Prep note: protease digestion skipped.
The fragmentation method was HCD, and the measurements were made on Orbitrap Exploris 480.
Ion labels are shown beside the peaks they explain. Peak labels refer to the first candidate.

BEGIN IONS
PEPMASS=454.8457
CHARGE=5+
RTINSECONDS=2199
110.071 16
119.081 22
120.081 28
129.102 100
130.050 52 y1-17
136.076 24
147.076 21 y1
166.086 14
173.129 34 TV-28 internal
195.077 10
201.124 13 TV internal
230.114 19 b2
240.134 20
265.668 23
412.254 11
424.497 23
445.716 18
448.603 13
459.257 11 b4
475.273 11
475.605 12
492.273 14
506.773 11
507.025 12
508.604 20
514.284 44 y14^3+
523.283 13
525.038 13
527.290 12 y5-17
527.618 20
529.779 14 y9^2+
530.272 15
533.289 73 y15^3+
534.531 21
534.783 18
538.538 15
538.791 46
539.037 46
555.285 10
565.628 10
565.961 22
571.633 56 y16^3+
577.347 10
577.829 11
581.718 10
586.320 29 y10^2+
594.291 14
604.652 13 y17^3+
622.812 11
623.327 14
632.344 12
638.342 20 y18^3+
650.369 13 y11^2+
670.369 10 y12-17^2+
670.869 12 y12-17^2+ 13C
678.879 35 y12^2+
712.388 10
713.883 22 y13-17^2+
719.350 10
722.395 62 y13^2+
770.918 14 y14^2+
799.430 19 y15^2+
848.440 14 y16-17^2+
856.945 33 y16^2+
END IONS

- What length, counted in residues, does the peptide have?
  Its length is 21 residues.

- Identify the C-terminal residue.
  Q, that is, glutamine.

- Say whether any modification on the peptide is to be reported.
  No modification to report.

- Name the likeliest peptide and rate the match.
  TQKTVDGPSGKLWRDGRGALQ (very strong, 99%)

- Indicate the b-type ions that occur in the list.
  b2 and b4.